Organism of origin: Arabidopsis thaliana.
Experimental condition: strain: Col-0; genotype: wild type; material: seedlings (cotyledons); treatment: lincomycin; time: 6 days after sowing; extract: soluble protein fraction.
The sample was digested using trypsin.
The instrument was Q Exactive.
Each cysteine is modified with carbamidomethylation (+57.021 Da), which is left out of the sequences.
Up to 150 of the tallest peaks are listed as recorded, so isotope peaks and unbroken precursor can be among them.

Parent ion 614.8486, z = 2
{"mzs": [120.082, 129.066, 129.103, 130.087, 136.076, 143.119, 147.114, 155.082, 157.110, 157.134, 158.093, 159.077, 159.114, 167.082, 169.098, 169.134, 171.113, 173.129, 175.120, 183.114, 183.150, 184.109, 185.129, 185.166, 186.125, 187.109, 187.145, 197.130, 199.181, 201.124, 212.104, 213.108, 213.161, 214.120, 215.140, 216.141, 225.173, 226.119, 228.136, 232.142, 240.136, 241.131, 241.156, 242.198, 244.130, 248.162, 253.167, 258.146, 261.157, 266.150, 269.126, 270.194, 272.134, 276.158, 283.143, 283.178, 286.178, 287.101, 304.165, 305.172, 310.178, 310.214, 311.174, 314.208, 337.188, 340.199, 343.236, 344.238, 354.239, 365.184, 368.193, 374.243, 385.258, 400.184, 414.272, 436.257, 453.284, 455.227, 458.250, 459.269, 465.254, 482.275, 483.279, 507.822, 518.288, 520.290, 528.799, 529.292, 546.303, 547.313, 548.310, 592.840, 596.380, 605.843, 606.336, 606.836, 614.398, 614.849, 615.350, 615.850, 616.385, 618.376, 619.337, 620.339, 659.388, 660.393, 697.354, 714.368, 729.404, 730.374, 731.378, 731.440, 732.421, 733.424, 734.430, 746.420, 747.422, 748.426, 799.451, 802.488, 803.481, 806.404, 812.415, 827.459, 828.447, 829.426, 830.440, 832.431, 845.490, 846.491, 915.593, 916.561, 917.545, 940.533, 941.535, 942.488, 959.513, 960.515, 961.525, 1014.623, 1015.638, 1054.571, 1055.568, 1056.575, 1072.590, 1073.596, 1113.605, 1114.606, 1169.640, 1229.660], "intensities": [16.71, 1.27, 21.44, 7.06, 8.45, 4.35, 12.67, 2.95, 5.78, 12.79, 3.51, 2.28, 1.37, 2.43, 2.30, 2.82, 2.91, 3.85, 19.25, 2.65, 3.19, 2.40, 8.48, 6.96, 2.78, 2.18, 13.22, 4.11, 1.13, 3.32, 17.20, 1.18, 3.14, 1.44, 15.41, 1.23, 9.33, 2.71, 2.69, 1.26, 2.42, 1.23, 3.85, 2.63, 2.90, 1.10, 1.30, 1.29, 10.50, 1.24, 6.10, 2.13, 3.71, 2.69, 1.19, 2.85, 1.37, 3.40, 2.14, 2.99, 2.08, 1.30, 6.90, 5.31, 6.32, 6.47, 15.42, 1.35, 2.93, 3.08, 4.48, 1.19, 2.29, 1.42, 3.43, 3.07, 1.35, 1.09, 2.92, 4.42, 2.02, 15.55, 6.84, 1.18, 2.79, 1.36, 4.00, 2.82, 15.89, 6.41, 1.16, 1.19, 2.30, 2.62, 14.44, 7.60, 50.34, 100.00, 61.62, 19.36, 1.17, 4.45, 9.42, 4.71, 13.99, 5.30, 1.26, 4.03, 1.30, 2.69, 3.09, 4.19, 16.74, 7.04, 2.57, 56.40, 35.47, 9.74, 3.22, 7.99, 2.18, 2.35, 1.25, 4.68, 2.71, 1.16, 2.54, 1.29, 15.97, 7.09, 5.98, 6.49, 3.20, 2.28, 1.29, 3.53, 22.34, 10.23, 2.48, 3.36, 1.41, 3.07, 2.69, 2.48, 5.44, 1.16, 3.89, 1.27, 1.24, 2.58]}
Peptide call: RIPDMTIINR - almost certain
Mods: none
Elemental formula: C52H93N17O15S
Backbone bonds with an ion: 6 of 9
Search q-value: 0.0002
Precursor neutral mass: 1227.683 Da
Marked peaks:
175.120 y1
959.513 y8
1072.590 y9
270.194 b2
482.275 b4
714.368 b6
940.533 b8
1054.571 b9
157.110 y1-H2O
158.093 y1-NH3
272.134 y2-NH3
729.404 y6-H2O
253.167 b2-NH3
465.254 b4-NH3
242.198 a2
605.843 precursor-H2O^2
606.336 precursor-NH3^2
614.849 precursor^2
483.279 b4 M+1
606.836 precursor-NH3^2 M+1
615.350 precursor^2 M+1
615.850 precursor^2 M+2
941.535 b8 M+1
960.515 y8 M+1
961.525 y8 M+2
1055.568 b9 M+1
1056.575 b9 M+2
1073.596 y9 M+1